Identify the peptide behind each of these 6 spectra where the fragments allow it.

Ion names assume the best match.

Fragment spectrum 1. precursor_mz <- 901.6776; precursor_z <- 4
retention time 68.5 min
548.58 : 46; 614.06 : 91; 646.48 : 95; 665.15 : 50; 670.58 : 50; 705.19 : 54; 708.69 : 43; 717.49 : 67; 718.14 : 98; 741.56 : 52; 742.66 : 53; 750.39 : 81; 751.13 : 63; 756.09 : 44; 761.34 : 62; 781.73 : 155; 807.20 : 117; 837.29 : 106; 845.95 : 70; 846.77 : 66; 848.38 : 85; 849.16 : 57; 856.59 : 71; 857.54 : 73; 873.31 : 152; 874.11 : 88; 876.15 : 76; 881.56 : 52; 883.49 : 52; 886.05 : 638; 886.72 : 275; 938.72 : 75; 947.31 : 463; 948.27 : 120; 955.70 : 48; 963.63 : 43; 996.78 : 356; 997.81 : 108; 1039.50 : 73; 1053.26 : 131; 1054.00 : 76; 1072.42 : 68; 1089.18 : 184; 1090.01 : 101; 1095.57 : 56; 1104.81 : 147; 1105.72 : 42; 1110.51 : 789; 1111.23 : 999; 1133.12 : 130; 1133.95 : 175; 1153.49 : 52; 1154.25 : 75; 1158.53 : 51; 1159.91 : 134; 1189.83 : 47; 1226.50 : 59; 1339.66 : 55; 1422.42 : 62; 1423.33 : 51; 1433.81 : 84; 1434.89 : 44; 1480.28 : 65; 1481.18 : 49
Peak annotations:
614.06 b10++
646.48 y5
717.49 y13++
750.39 b12++
761.34 y6
781.73 y14++
807.20 b13++
845.95 y15++
856.59 b14++
947.31 y17++
963.63 y8
996.78 y18++
1053.26 y19++
1095.57 b9
1110.51 b29+++
1133.12 y20++
1189.83 y21++
1226.50 b10
1339.66 b11
1422.42 b25++
1433.81 y13
1434.89 y13 isotope
Shortlist:
1. DVM(ox)QNHLLQMLC(cam)LVAMEKPASTNSDDVRDEK - 90%
2. DVMQNHLLQM(ox)LC(cam)LVAMEKPASTNSDDVRDEK - 10%
These differ only in where the modification sits.
Modifications: oxidation on M3 and carbamidomethylation on C12
Calculated monoisotopic mass: 3602.6837 Da
Error: -0.7 ppm
Explained intensity: 39%
Cleavages seen: 13 of 30
From protein: Glucose-6-phosphate 1-dehydrogenase (G6PD, P11413)
Residues: 258-288

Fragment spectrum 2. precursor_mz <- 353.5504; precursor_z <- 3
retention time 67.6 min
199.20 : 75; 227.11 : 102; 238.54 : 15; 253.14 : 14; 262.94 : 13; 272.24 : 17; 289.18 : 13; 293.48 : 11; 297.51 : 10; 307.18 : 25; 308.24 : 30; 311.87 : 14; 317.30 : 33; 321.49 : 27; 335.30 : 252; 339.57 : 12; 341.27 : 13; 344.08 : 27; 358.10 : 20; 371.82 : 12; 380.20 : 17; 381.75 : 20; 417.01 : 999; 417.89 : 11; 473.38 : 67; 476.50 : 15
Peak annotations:
199.20 a2
227.11 b2
308.24 b3-H2O
417.01 y7++
Shortlist:
1. LLVFAPDKR - 55%

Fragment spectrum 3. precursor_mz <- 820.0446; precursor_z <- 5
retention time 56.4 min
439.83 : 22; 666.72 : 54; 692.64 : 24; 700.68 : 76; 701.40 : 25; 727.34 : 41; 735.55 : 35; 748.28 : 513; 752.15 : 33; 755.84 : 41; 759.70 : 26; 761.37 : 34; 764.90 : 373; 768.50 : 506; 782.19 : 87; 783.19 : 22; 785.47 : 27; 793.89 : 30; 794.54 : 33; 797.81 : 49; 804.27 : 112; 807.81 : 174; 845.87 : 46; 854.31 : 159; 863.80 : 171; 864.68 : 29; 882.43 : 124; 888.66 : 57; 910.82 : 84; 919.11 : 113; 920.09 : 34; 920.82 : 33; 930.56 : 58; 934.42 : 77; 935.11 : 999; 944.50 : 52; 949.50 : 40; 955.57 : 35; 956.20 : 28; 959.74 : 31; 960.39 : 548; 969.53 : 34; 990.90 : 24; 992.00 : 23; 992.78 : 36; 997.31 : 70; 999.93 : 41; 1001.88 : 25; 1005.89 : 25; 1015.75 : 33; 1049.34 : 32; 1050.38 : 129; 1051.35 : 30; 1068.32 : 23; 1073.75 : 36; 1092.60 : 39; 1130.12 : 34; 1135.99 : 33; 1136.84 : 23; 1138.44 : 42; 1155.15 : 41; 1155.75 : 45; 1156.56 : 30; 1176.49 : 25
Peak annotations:
782.19 b13++ or y14++
863.80 y15++
1050.38 y18++
1155.15 y20++
Shortlist:
1. IFTPLLHQIELEKPKPIPYIYGSRGPTEADELM(ox)KR - 90%
Modifications: oxidation on M33
Calculated monoisotopic mass: 4095.1867 Da
Error: -0.0 ppm
Explained intensity: 7%
Cleavages seen: 3 of 34
From protein: Glucose-6-phosphate 1-dehydrogenase (G6PD, P11413)
Residues: 464-498

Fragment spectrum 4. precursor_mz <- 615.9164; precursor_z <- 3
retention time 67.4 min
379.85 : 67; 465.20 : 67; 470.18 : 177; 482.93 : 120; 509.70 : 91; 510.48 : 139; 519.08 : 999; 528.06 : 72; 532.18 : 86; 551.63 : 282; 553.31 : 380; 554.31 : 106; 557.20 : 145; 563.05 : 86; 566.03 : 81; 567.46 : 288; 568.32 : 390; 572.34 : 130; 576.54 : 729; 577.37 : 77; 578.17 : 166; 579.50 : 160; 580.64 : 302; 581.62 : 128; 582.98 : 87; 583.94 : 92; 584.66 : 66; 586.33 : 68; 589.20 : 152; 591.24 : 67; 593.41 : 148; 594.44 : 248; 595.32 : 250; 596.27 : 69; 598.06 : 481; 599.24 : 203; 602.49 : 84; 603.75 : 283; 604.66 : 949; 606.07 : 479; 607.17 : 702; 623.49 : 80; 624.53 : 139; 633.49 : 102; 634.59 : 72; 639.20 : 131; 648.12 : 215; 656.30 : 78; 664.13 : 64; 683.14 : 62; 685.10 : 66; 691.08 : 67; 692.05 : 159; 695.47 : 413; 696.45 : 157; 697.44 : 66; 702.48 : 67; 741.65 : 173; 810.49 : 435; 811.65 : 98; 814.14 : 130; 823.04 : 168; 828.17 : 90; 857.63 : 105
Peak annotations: nothing assigned
Shortlist: not identified

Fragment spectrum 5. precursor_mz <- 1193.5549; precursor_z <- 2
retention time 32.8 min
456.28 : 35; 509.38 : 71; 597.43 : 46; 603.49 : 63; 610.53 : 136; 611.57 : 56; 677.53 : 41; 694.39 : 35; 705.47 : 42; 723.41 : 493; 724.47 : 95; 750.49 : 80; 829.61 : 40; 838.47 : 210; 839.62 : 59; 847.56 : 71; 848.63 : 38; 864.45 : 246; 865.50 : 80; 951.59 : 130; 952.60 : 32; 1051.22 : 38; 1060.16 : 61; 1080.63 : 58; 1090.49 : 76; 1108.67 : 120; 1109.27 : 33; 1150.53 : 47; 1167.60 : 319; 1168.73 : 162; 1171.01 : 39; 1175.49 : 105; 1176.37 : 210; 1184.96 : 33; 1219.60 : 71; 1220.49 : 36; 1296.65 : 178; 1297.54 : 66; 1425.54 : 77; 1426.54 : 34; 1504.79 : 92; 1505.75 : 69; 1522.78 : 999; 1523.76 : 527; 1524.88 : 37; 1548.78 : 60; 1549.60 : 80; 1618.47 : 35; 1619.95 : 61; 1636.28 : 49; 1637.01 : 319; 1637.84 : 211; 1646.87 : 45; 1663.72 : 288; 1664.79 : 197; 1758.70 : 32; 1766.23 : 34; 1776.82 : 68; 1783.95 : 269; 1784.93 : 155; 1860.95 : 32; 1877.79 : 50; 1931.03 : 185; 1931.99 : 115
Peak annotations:
456.28 b4
509.38 y4
603.49 b5
610.53 b10++ or y5
705.47 y6-H2O
723.41 y6
724.47 y6 isotope
750.49 b6
838.47 y7
839.62 y7 isotope
847.56 b7-NH3
848.63 b7-NH3 isotope
864.45 b7
865.50 b7 isotope
951.59 y8
952.60 y8 isotope
1060.16 y18++
1080.63 y9
1090.49 b9
1108.67 y19++
1150.53 y10-NH3
1167.60 y10
1168.73 y10 isotope
1219.60 b10
1220.49 b10 isotope
1296.65 y11
1297.54 y11 isotope
1504.79 y13-H2O
1522.78 y13
1523.76 y13 isotope
1548.78 b13
1637.01 y14
1637.84 y14 isotope
1646.87 b14-NH3
1663.72 b14
1664.79 b14 isotope
1776.82 b15
1783.95 y15
1784.93 y15 isotope
1860.95 b16-NH3
1877.79 b16
1931.03 y16
1931.99 y16 isotope
Shortlist:
1. (ac)-KPGMFFNPEESELDLTYGNR - 50%
2. K(ac)PGMFFNPEESELDLTYGNR - 50%
These differ only in where the modification sits.
From protein: Glucose-6-phosphate 1-dehydrogenase (G6PD, P11413)
Residues: 408-427

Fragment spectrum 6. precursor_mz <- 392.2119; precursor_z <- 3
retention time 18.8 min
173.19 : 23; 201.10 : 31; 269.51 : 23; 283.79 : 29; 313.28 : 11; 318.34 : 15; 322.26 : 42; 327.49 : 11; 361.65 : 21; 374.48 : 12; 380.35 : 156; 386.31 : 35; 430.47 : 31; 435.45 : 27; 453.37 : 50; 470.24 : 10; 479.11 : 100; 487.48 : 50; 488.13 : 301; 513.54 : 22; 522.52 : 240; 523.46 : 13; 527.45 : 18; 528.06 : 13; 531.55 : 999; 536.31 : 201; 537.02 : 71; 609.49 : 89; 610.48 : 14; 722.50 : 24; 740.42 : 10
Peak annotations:
173.19 a2
435.45 b4
479.11 y8-H2O++ or b8++
488.13 y8++
522.52 b5
523.46 b5 isotope
722.50 y6-H2O
Shortlist:
1. TVYASHK(ac)QAK - 75%

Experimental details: The biological source of the sample is Homo sapiens. The HEK293T-expressed variants and wild-type G6PD were grown with or without lysine deacetylase inhibitors, and LC-MS/MS was used to confirm the site-specific acetylation and look for other acetylation sites. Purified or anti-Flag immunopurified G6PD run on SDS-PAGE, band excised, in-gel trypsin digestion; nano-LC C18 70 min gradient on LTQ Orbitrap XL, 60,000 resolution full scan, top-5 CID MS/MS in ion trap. The peptides come from proteins digested with trypsin. The peptide ions were fragmented by CID. Expect fragment mass errors of up to 0.5 m/z.